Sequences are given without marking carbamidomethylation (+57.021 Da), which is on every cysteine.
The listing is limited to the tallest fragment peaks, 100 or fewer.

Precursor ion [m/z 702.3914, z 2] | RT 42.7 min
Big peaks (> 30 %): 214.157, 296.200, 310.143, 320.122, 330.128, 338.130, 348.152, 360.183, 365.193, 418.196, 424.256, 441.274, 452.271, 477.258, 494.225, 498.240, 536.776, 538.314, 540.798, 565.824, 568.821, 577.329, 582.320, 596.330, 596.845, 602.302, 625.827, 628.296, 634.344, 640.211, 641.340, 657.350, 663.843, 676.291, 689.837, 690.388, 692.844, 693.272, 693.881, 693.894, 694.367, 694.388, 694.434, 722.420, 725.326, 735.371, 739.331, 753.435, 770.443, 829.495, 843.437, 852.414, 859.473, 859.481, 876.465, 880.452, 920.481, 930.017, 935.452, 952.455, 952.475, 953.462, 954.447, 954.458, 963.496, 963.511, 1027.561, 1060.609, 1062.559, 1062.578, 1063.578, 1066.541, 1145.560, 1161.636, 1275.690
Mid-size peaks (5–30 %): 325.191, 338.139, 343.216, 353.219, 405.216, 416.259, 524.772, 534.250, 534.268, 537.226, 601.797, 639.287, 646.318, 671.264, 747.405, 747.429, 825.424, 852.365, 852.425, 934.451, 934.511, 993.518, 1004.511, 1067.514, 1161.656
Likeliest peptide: KNVVSEILSGTEK
Probability correct: 0.99
Theoretical neutral mass: 1402.7668 Da; Precursor mass error: +1.1 ppm; Bond coverage: 8 of 12; Taxon: Candidatus Lokiarchaeum; Residues the ladder does not order: L8-G10, T11-K13
What each peak is: b3-NH3 (325.191) | y3-NH3 (360.183) | b4-NH3 (424.256) | b4 (441.274) | y6 (634.344) | b6 (657.350) | p-NH3 2+ (693.881) | y7 (747.429) | b7 (770.443) | y8 (876.465) | y9 (963.496) | b10 (1027.561) | y10 (1062.559) | y11 (1161.636) | y12 (1275.690)

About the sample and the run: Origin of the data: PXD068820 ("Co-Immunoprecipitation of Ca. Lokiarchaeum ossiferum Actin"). Taxonomy: Candidatus Lokiarchaeum ossiferum. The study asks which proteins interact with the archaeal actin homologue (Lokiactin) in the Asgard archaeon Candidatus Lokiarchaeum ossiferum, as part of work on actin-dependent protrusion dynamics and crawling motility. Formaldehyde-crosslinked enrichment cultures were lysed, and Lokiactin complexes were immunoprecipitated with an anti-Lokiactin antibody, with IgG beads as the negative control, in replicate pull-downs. The sample: material: formaldehyde-crosslinked cell lysate; treatment: IgG beads (control); extract: immunoprecipitation, on-bead digest. Peptides were generated by digestion with trypsin. Acquisition was done on timsTOF HT.